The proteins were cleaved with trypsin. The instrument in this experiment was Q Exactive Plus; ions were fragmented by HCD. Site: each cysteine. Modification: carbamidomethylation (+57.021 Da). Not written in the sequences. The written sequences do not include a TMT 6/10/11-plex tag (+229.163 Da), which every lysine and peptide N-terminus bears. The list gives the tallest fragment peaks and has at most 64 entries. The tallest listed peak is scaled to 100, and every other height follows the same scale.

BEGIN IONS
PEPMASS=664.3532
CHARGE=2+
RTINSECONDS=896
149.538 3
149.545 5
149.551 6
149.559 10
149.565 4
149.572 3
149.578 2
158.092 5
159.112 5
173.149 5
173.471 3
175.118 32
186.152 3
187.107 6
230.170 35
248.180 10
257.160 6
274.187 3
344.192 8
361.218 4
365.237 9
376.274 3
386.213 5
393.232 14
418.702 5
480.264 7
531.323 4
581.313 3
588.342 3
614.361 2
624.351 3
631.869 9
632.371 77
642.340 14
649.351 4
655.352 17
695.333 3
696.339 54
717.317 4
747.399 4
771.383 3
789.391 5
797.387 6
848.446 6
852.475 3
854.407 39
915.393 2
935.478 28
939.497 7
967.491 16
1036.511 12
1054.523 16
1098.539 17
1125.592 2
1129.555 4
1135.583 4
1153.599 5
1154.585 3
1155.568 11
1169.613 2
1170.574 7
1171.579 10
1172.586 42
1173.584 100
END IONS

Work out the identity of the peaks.
y6+ (632.371); b4+ (696.339); b6+ (854.407); intact tag (230.170); y1+ (175.118); y9+ (935.478); p-H2O++ (655.352); b8+ (1054.523); b7+ (967.491); b1+ (393.232); b8-H2O+ (1036.511); a1+ (365.237); y3-NH3+ (344.192); a7+ (939.497); b2+ (480.264); b5+ (797.387); y8+ (848.446); SV internal (187.107); y2-NH3+ (257.160); y1-NH3+ (158.092); SV-CO internal (159.112); b9+ (1153.599); y5+ (531.323); y7+ (747.399); b9-H2O+ (1135.583); y3+ (361.218); b3+ (581.313); y2+ (274.187); a9+ (1125.592); y6-H2O+ (614.361)

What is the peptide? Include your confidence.
YSTDTGISVR
Reliability: 0.99

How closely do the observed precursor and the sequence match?
We calculate m/z 664.3564, so the error is -4.8 ppm.

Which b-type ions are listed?
b1, b2, b3, b4, b5, b6, b7, b8 and b9.

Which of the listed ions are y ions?
y1, y2, y3, y5, y6, y7, y8 and y9.

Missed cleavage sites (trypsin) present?
No missed sites.